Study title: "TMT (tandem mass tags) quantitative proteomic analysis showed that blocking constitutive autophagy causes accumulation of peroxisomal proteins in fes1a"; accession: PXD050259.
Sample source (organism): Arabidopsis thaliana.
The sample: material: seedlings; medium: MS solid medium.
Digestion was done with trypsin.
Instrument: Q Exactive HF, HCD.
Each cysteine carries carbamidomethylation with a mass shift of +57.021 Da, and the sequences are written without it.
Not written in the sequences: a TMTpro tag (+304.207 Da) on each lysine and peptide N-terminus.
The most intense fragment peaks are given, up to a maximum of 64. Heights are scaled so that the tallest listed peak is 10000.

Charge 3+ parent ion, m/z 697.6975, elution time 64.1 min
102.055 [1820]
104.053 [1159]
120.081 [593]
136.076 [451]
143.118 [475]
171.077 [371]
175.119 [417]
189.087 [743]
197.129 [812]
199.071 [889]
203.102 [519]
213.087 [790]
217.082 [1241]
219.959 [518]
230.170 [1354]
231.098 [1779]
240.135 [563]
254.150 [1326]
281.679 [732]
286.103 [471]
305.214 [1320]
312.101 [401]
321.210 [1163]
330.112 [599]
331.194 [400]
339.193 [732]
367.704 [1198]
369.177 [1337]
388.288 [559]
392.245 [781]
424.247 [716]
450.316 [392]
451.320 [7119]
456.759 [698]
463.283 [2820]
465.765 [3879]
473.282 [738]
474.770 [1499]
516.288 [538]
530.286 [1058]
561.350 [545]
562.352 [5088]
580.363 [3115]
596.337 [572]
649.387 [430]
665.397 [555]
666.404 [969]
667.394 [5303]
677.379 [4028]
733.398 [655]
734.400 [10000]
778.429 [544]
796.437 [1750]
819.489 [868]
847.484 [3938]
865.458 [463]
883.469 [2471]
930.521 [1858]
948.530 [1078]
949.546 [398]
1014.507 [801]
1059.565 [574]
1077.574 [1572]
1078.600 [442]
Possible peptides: {"SAVDGLTEMSESEK": 0.99}
Modifications: only the fixed ones
Chemical formula: C75[13C]14H149N17[15N]4O33S
Calculated mass: 2090.0698 Da
Precursor mass error: +0.4 ppm
Explained intensity: 71%
Backbone bonds with an ion: 13 of 13
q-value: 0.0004
Order not shown by the fragments: none
Interpreted peaks: y1 451.32, y2 580.36, y3 667.39, y4 796.44, y5 883.47, y6 1014.51, b1 392.25, b2 463.28, b3 562.35, b4 677.38, b5 734.40, b6 847.48, b7 948.53, b8 1077.57, y2-H2O²⁺ 281.68, y3-H2O 649.39, y4-H2O 778.43, y5-H2O 865.46, b7-H2O 930.52, b8-H2O 1059.57, a6 819.49, int. SE-CO 189.09, int. SE-H2O 199.07, int. TE-CO 203.10, int. TE-H2O 213.09, int. SE 217.08, int. TE 231.10, Imm-E 102.06, Imm-M 104.05, intact tag 305.21